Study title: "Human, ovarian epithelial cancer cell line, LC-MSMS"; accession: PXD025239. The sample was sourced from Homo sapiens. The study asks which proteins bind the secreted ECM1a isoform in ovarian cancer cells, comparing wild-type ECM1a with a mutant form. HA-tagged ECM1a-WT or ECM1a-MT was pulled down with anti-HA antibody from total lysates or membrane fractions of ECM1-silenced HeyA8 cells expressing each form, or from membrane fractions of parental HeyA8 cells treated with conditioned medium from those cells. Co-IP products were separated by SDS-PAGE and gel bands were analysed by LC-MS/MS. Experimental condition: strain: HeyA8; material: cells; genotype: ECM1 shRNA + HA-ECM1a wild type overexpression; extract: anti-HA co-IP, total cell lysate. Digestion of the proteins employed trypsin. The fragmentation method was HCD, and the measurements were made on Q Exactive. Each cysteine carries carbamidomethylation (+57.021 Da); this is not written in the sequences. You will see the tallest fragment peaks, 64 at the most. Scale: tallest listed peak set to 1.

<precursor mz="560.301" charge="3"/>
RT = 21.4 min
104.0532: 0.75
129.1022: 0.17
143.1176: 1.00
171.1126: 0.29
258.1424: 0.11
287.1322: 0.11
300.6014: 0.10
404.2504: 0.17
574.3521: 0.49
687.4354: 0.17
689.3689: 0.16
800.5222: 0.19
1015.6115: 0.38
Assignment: GLMSSGMSQLIGLKEK - probable
Modifications: none
Backbone bonds with an ion: 7 of 15
Source protein: Plakophilin-1 (PKP1, Q13835)
Protein positions: 580-595
Precursor neutral mass: 1677.881 Da
Fragment matches: 404.25 [y3] | 574.35 [y5] | 687.44 [y6] | 800.52 [y7] | 1015.61 [y9] | 689.37 [y13++] | 171.11 [b2] | 129.10 [y1-H2O] | 258.14 [y2-H2O] | 143.12 [a2] | 104.05 [M immonium]